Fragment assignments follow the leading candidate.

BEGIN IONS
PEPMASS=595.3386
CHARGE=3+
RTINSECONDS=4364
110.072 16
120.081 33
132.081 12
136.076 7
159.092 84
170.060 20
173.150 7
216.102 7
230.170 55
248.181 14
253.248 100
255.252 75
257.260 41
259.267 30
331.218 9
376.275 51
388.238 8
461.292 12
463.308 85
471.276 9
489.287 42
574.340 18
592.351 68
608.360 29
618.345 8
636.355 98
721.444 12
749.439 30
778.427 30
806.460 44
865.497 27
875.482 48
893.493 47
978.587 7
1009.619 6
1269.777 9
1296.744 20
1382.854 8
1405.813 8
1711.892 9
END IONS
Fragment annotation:
y1 +K[TMT6plex] 376.275
y2 +S 463.308
y3 +E 592.351
y4 +W 778.427
b1 +[TMT6plex]-T 331.218
b2 +G 388.238
b3 +T 489.287
b4 +F 636.355
b5 +L 749.439
b6 +G 806.460
b7 +S 893.493
y3-H2O 574.340
b3-H2O 471.276
b4-H2O 618.345
b7-H2O 875.482
a3 461.292
a4 608.360
a5 721.444
a7 865.497
imm(F) 120.081
imm(W) 159.092
intact tag 230.170
Suggested sequence: [TMT6plex]-TGTFLGSLWESK[TMT6plex] (99%)
Molecular formula: C77[13C]8H132N16[15N]2O23
Matched intensity: 68%

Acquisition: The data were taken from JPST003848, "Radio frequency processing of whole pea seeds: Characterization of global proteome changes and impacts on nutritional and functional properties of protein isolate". Material from Lathyrus oleraceus subsp. oleraceus was analysed. The sample: material: seed protein isolate. Digestion: trypsin. The instrument used was Q Exactive.